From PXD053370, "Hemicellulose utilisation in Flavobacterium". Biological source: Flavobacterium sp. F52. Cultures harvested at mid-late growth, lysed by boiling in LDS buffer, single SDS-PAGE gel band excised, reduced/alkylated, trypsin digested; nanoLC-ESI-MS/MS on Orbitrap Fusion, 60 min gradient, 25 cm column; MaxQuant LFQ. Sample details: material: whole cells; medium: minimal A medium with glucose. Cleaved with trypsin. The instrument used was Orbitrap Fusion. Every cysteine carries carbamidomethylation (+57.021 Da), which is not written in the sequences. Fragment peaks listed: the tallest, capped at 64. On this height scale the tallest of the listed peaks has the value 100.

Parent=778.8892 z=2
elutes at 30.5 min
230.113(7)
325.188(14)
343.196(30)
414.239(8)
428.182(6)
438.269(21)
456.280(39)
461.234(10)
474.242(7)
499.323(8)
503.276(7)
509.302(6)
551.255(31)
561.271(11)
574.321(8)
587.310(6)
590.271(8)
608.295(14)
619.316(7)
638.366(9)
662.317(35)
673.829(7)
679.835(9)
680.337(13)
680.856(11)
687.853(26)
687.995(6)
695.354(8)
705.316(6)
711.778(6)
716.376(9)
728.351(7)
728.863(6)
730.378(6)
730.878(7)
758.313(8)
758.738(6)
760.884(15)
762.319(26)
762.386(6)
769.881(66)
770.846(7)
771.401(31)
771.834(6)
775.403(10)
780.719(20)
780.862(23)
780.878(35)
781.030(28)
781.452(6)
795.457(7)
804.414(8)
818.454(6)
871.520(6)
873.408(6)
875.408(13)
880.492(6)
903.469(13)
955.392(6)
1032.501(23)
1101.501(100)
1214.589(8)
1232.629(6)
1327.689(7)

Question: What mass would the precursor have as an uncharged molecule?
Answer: 1555.764 Da, found by subtracting 1.00728 from the m/z and multiplying the difference by 2.

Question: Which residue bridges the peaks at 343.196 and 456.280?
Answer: Here the gap is 113.084, a match for leucine or isoleucine (L/I) with its residue mass of 113.084.

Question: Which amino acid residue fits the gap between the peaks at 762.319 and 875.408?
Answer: The gap comes to 113.089. The residue that fits is leucine or isoleucine (L/I), residue mass 113.084.

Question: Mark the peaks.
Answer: 1101.501 -> y10, 769.881 -> precursor-H2O++, 456.280 -> b4, 551.255 -> y10++, 343.196 -> b3, 762.319 -> y7, 438.269 -> b4-H2O, 325.188 -> b3-H2O, 875.408 -> y8, 461.234 -> y4, 1214.589 -> y11, 590.271 -> y5, 795.457 -> b7, 230.113 -> b2

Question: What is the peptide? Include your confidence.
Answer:
1) QTILPEIGDEGQEK, 99%

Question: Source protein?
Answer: Molybdopterin-synthase adenylyltransferase (NU08_3766, A0A444VUP1, Flavobacterium anhuiense), residues 13 to 26; number of other genes with the same peptide: 1.

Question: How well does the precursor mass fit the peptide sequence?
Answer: The computed m/z is 778.8938; the error is therefore -5.9 ppm.

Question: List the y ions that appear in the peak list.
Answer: y4, y5, y7, y8, y10 and y11.